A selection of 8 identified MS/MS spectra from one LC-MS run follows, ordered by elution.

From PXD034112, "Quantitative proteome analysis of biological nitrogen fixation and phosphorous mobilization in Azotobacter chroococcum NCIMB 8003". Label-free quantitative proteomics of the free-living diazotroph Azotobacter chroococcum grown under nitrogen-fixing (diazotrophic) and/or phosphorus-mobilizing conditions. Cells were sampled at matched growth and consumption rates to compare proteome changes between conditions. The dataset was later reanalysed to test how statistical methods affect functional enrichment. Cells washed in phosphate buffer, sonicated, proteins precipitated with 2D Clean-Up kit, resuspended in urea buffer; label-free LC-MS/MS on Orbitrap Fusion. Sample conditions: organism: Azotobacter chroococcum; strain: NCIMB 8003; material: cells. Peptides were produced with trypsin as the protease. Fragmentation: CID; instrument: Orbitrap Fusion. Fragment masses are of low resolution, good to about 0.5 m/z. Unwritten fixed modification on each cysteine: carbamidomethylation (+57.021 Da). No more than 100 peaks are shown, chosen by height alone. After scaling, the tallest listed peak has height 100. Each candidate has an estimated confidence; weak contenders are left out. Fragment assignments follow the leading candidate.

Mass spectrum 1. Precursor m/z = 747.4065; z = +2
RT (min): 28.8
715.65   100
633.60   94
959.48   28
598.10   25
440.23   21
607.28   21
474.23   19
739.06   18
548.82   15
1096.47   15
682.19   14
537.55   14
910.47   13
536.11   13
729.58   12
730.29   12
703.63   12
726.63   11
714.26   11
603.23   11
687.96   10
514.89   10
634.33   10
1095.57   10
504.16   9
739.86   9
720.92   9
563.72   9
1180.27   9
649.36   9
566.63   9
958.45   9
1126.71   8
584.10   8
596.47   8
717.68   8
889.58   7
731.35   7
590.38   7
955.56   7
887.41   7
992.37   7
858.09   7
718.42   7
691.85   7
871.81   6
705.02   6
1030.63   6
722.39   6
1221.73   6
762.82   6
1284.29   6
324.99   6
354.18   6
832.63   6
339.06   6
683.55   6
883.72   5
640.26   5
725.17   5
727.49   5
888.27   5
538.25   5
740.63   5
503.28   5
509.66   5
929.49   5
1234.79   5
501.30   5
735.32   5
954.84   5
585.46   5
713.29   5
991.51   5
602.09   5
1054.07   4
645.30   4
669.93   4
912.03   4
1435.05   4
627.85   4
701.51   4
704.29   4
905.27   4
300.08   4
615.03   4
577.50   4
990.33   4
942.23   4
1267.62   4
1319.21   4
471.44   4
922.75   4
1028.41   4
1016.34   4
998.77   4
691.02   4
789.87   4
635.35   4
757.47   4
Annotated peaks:
| m/z | ion |
|---|---|
| 474.23 | y5 |
| 715.65 | y7 +LK |
| 887.41 | y9 +GD |
| 958.45 | y10 +A |
| 1095.57 | y11 +H |
| 598.10 | y12++ +V |
| 300.08 | b3 +ALD |
| 607.28 | b6 +VHA |
Peptide call: ALDVHAGDLKGNGAR (prob. 98%)
Measured neutral mass: 1492.798 Da

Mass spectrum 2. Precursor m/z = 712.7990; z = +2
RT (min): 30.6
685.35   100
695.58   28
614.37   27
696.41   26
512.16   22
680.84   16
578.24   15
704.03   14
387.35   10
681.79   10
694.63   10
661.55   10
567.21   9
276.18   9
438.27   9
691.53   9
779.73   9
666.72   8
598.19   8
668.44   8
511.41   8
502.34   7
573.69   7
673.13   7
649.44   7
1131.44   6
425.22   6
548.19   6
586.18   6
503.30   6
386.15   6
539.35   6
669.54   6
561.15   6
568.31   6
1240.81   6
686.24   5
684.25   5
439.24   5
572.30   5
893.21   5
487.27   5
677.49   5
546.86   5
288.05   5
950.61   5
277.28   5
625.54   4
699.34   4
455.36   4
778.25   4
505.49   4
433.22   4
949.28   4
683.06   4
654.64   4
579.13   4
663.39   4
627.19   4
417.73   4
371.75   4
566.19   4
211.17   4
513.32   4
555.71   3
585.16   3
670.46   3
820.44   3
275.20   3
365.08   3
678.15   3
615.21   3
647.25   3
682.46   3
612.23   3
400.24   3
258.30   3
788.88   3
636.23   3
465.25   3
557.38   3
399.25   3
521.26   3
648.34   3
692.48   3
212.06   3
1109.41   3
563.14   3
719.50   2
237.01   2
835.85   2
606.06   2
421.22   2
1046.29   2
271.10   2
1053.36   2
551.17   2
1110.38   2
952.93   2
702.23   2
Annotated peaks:
| m/z | ion |
|---|---|
| 578.24 | y4 |
| 691.53 | y5 +I |
| 1109.41 | y9 |
| 647.25 | b6 |
| 400.24 | y3-H2O |
| 288.05 | a3 |
| 704.03 | p-H2O++ |
| 579.13 | y4 isotope |
| 692.48 | y5 isotope |
| 1110.38 | y9 isotope |
Peptide call: SPMCGNSICQDR (prob. 90%)
Measured neutral mass: 1423.583 Da

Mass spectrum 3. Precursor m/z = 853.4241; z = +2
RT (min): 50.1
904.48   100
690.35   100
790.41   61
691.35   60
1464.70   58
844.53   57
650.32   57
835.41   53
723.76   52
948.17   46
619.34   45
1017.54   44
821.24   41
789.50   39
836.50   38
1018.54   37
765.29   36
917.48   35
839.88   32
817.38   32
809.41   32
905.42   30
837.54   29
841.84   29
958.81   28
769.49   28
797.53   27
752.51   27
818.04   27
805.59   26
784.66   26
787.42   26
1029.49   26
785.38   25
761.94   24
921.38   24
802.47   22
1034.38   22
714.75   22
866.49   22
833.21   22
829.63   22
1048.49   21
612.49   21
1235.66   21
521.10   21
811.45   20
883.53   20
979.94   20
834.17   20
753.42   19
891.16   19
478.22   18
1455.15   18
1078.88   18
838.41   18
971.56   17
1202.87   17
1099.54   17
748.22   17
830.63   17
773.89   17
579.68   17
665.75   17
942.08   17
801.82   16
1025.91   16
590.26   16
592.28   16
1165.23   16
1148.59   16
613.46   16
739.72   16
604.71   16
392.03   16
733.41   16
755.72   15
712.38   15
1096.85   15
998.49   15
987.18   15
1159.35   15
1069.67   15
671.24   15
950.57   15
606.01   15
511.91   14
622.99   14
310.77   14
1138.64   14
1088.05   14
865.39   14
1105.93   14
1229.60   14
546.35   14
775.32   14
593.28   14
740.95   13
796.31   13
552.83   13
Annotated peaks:
| m/z | ion |
|---|---|
| 619.34 | y6 |
| 690.35 | y7 +A |
| 789.50 | y8 +V |
| 904.48 | y9 +D |
| 1017.54 | y10 +L |
| 1148.59 | y11 +M |
| 1235.66 | y12 +S |
| 1464.70 | y14 +TQ |
| 802.47 | b7 |
| 917.48 | b8 +D |
| 785.38 | b7-NH3 |
| 998.49 | b9-H2O |
| 1069.67 | b10-H2O |
| 844.53 | p-H2O++ |
| 905.42 | y9 isotope |
Peptide call: IQTQSMLDVADNSGAR (prob. 99%)
Measured neutral mass: 1704.834 Da

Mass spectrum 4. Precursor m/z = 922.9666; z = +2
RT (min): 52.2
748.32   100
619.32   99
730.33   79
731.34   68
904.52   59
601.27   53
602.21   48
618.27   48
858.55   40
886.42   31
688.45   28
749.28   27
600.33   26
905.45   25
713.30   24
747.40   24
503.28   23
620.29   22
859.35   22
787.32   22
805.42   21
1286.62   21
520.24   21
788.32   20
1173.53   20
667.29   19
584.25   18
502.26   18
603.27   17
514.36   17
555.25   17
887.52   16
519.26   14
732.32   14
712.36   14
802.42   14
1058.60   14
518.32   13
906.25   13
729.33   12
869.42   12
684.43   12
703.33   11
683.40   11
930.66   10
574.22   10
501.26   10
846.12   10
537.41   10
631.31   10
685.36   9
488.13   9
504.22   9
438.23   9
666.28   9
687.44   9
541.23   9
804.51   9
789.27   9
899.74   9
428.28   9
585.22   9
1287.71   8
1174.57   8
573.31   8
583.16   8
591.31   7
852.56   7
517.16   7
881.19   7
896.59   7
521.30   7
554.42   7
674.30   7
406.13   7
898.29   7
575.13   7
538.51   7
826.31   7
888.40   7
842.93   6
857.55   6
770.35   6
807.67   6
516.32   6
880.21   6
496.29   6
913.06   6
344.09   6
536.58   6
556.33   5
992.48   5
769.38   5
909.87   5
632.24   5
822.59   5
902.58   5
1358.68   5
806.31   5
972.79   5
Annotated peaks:
| m/z | ion |
|---|---|
| 488.13 | y4 |
| 674.30 | y6 +AD |
| 802.42 | y7 +Q |
| 930.66 | y9 +GA |
| 501.26 | y10++ +A |
| 1058.60 | y11 +G |
| 1173.53 | y12 +D |
| 1286.62 | y13 +I |
| 858.55 | y17++ |
| 787.32 | b7 |
| 428.28 | b4-H2O |
| 541.23 | b5-H2O |
| 769.38 | b7-H2O |
| 770.35 | b7-NH3 |
| 826.31 | b8-H2O |
| 898.29 | b9-NH3 |
| 1174.57 | y12 isotope |
| 1287.71 | y13 isotope |
Peptide call: ENTTIIDGAGAQADIEAR (prob. 90%)
Measured neutral mass: 1843.919 Da

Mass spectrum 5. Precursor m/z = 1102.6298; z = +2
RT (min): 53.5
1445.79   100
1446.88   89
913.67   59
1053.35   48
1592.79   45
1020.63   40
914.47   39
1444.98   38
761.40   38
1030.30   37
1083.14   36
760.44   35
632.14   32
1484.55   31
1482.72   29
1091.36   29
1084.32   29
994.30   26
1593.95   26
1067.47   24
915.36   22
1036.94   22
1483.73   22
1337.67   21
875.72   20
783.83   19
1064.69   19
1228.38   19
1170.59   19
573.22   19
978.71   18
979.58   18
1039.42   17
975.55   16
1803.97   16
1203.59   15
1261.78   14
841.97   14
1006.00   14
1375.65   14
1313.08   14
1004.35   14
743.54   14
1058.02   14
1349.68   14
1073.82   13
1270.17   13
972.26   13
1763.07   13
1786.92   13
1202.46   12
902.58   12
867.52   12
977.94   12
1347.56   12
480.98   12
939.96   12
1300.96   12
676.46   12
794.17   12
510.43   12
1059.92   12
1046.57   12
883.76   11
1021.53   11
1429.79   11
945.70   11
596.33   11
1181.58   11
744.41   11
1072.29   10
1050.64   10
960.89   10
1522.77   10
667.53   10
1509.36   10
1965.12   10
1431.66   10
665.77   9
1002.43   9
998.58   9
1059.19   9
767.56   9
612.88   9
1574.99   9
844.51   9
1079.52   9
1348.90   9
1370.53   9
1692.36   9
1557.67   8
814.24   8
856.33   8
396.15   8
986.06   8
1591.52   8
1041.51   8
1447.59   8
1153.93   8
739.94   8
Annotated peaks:
| m/z | ion |
|---|---|
| 767.56 | y7 |
| 1347.56 | y14 |
| 1444.98 | y15 +P |
| 760.44 | b7 |
| 1170.59 | b12 |
| 596.33 | b6-NH3 |
| 743.54 | b7-NH3 |
Peptide call: KLNSAVFPGAQGGPLEHVIAAK (prob. 90%)
Measured neutral mass: 2203.245 Da

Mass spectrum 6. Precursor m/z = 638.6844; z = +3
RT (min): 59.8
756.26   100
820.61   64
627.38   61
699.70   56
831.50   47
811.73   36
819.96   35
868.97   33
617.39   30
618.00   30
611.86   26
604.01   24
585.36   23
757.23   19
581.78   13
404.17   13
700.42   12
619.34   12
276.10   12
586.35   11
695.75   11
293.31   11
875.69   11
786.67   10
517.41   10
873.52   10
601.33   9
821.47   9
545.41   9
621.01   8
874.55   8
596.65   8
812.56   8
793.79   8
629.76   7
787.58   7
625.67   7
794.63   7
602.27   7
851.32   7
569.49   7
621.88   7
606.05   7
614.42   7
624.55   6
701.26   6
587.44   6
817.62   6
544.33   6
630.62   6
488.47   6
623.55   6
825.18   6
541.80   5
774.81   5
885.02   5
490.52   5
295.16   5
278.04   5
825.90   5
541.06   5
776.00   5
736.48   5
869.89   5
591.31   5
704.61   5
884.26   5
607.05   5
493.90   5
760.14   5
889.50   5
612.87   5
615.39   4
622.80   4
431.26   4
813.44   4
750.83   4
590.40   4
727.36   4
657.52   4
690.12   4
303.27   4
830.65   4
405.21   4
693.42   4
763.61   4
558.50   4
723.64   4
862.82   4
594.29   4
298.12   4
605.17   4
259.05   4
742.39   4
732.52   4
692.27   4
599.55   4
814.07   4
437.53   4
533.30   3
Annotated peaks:
| m/z | ion |
|---|---|
| 303.27 | y2 +QR |
| 431.26 | y3 +K |
| 544.33 | y4 +I |
| 657.52 | y5 +I |
| 786.67 | y6 +E |
| 873.52 | y7 +S |
| 699.70 | y12++ |
| 756.26 | y13++ +L |
| 819.96 | y14++ +Q |
| 276.10 | b2 +M(+15.99)Q |
| 404.17 | b3 +Q |
| 517.41 | b4 +L |
| 700.42 | a6 |
| 405.21 | b3 isotope |
Peptide call: M(+15.99)QQLNPAEISEIIKQR (prob. 99%)
Measured neutral mass: 1913.031 Da

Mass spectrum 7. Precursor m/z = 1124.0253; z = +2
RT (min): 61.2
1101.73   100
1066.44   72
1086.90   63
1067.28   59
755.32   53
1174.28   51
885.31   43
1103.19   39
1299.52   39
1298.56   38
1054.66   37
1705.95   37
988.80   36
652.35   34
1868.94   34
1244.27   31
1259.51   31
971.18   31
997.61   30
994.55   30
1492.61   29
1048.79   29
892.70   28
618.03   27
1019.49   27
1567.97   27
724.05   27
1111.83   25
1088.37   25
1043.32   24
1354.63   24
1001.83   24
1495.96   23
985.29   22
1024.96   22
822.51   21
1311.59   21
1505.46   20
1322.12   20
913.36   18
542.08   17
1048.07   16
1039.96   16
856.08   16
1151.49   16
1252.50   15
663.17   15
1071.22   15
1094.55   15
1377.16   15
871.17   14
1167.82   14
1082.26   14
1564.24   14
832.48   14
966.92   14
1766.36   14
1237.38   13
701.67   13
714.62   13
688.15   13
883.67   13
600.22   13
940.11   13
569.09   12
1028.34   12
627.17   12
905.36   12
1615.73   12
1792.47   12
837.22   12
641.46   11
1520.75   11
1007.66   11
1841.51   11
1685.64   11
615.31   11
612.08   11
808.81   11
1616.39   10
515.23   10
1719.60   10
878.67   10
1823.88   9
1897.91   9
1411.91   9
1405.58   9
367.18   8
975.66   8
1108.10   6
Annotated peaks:
| m/z | ion |
|---|---|
| 641.46 | y5 |
| 755.32 | y6 +N |
| 1298.56 | y11 |
| 892.70 | y16++ |
| 1897.91 | y18 +GG |
| 1066.44 | y20++ +YA |
| 1492.61 | b15 |
| 1868.94 | b18 +NVY |
| 1094.55 | b11-H2O |
| 1151.49 | b12-H2O |
| 1299.52 | y11 isotope |
Peptide call: DYAGGTDLGVYGAHDNVYFGR (prob. 99%)
Measured neutral mass: 2246.036 Da

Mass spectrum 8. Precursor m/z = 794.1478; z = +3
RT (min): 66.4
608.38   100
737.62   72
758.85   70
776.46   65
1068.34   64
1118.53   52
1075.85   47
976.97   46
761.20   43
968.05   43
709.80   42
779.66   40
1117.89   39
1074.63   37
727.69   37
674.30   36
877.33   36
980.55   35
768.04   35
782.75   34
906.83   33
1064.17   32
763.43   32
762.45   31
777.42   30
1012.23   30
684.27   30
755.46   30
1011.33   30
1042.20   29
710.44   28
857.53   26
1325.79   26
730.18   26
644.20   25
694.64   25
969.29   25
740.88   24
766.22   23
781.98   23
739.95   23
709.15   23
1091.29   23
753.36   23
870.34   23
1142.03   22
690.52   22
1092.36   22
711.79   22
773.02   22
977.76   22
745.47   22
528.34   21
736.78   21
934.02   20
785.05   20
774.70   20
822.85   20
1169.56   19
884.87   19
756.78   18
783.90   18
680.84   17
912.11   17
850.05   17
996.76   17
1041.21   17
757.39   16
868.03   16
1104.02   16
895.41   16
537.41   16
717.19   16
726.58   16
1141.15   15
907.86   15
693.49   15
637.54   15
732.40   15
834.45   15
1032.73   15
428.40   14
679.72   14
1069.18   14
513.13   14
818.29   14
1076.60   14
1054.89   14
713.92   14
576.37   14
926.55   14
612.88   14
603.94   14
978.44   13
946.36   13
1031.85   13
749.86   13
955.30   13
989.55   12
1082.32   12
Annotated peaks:
| m/z | ion |
|---|---|
| 877.33 | y15++ |
| 976.97 | y17++ +SL |
| 1041.21 | y18++ +Q |
| 727.69 | y19+++ +V |
| 1141.15 | y20++ +T |
| 761.20 | y20+++ |
| 757.39 | b7 |
| 1325.79 | b12 |
| 1068.34 | b19++ |
| 1117.89 | b20++ +V |
| 428.40 | b4 or y7++ |
| 763.43 | b14++ or y13++ |
| 955.30 | b17++ or b9 |
Peptide call: VTVQSLEVVRVDAERNLLLVK (prob. 99%)
Measured neutral mass: 2379.422 Da